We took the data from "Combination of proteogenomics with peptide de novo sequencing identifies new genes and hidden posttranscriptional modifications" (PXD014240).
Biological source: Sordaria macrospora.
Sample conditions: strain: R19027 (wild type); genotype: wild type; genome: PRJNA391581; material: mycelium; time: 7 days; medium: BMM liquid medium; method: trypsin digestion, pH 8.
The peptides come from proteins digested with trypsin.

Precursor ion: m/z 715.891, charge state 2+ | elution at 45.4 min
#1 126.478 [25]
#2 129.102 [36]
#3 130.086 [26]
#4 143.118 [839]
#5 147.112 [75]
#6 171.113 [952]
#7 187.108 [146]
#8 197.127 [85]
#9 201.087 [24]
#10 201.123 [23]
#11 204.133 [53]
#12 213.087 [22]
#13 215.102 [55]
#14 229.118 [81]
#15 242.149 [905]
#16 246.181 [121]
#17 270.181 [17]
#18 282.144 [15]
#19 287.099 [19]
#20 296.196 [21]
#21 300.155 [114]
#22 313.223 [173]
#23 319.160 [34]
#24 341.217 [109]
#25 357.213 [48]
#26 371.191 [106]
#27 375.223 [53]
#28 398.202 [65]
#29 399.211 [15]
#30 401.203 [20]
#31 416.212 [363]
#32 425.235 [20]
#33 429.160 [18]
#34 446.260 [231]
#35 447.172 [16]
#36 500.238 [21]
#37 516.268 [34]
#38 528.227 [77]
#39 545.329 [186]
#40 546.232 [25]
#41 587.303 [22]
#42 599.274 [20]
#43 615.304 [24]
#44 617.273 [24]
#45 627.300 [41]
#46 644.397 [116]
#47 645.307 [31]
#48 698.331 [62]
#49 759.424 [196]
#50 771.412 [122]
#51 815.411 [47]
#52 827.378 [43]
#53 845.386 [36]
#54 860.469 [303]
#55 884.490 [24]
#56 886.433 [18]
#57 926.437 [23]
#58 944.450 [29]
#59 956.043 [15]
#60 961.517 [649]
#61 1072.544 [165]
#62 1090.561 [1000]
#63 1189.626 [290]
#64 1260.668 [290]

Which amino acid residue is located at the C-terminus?
Lysine (K)

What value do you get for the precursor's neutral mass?
1429.767 Da = 2 × (m/z − 1.00728).

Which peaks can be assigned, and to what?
[(129.102, "y1-H2O"), (130.086, "y1-NH3"), (143.118, "a2"), (147.112, "y1"), (171.113, "b2"), (187.108, "int. DV-CO"), (201.087, "int. AE"), (201.123, "int. VE-CO"), (215.102, "int. DV"), (229.118, "int. VE"), (242.149, "b3"), (246.181, "y2"), (270.181, "int. VAV"), (282.144, "int. AVE-H2O"), (300.155, "int. AVE"), (313.223, "a4"), (341.217, "b4"), (357.213, "y3-H2O"), (375.223, "y3"), (401.203, "int. AVET"), (446.260, "y4"), (447.172, "int. ETTD"), (545.329, "y5"), (644.397, "y6"), (759.424, "y7"), (860.469, "y8"), (961.517, "y9"), (1072.544, "y10-H2O"), (1090.561, "y10"), (1189.626, "y11"), (1260.668, "y12")]

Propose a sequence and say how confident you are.
AVAVETTDVVAEVK - 0.99

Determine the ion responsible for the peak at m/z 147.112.
That peak, m/z 147.112, is y1: the last residue (K), charge 1+.

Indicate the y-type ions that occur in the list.
y1, y2, y3, y4, y5, y6, y7, y8, y9, y10, y11 and y12.

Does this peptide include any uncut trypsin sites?
None were missed.

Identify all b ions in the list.
b2, b3 and b4.